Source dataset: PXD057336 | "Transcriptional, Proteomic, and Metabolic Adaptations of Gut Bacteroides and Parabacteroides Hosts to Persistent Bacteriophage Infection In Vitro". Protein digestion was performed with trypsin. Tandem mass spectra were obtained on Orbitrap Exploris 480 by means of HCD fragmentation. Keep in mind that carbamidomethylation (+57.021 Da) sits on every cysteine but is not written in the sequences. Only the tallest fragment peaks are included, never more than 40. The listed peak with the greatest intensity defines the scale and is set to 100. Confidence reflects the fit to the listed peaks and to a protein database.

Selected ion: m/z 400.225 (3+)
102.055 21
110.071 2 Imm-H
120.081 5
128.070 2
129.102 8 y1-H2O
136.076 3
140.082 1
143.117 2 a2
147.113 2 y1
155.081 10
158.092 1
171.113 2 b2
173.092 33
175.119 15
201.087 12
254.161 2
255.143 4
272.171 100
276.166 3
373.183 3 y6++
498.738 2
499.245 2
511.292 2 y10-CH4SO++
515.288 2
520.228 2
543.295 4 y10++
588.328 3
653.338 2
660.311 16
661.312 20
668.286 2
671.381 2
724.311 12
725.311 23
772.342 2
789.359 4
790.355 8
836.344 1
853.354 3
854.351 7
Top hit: IGLVAHDAM[Oxidation]KK [70%]
Precursor neutral mass: 1197.653 Da